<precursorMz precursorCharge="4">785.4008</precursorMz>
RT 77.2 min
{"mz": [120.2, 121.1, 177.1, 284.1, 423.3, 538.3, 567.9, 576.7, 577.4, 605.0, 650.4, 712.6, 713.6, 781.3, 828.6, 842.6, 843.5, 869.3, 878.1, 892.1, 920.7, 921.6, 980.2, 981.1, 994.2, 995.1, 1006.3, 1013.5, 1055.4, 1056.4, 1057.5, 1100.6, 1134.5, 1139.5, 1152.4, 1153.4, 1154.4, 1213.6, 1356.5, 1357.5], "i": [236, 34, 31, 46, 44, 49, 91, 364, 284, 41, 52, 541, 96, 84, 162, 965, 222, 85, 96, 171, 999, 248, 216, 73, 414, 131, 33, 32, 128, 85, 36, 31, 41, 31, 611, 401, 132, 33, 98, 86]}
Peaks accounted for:
- Imm-F, 120.2
- y(3)+, 423.3
- y(4)+, 538.3
- b(10)++, 567.9
- y(10)++, 576.7
- y(11)++, 650.4
- b(13)++, 712.6
- b(15)++, 842.6
- y(7)+, 869.3
- b(16)++, 892.1
- b(17)++, 920.7
- b(18)++, 994.2
- y(9)+, 1055.4
- y(9)+ isotope, 1056.4
- y(10)+, 1152.4
- y(10)+ isotope, 1153.4
- y(12)+, 1356.5
- y(12)+ isotope, 1357.5
Call: LRAARPDIQISSDFIVGFPGETTEDFEK, probability 0.90
Formula: C140H216N36O46; Calculated mass: 3137.5669 Da; Error: +2.3 ppm; Backbone bonds with an ion: 10 of 27; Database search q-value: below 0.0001; Observed mass: 3137.574 Da; Order not shown by the fragments: L1-I10, S11-D13, F14-I15, G20-E21, T22-E24, F26-K28

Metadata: The protease here was trypsin. Measured on Orbitrap Fusion (HCD). The fragment scans are low resolution (about ±0.5 m/z).